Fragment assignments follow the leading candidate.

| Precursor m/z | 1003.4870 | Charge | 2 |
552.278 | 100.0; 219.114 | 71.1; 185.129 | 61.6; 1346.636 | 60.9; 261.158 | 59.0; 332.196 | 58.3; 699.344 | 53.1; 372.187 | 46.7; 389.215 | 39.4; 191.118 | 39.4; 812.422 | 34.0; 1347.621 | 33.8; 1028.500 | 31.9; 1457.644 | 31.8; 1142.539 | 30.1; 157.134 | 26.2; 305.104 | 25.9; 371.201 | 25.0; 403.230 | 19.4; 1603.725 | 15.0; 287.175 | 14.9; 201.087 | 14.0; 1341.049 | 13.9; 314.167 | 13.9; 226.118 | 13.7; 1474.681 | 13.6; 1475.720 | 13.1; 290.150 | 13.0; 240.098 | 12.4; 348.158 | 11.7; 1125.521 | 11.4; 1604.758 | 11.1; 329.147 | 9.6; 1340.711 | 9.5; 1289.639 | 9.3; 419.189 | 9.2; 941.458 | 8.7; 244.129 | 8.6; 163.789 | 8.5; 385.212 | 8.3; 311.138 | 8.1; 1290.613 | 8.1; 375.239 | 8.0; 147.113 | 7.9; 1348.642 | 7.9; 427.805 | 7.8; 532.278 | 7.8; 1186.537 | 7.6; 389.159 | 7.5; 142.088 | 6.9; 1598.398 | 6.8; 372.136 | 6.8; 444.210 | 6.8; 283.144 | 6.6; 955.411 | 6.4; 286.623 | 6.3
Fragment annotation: [(147.113, "y1+"), (261.158, "y2+"), (389.215, "y3+"), (552.278, "y4+"), (699.344, "y5+"), (812.422, "y6+"), (941.458, "y7+"), (1028.500, "y8+"), (1142.539, "y9+"), (1289.639, "y10+"), (1346.636, "y11+"), (1474.681, "y12+"), (1603.725, "y13+"), (185.129, "b2+"), (332.196, "b3+"), (403.230, "b4+"), (532.278, "b5+"), (244.129, "y2-NH3+"), (371.201, "y3-H2O+"), (372.187, "y3-NH3+"), (1125.521, "y9-NH3+"), (1457.644, "y12-NH3+"), (1290.613, "b12-NH3+"), (157.134, "a2+"), (375.239, "a4+"), (191.118, "internal-AF-CO"), (201.087, "internal-AE"), (219.114, "internal-AF"), (283.144, "internal-FY-CO"), (290.150, "internal-AFA"), (311.138, "internal-FY"), (329.147, "internal-AEQ"), (348.158, "internal-FAE"), (419.189, "internal-AFAE"), (444.210, "internal-NSEL")]
Putative peptide: LAFAEQGFNSELFYQNK
Chance of being right: 99%
Close rivals: none found
PTMs: none
Formula: C93H132N22O28
Calculated mass: 2004.9581 Da
Precursor mass error: +0.7 ppm
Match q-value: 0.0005
Source protein: Eukaryotic translation initiation factor 5B (SMACR_01718, A0A8S9A5E6)
Species: Sordaria macrospora
Residues the ladder does not order: L1-A2

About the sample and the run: The sample was taken from Sordaria macrospora. Experimental condition: genotype: wild type; medium: SWG medium. The peptides result from digestion with trypsin. MS/MS on Q Exactive HF, fragmentation by HCD.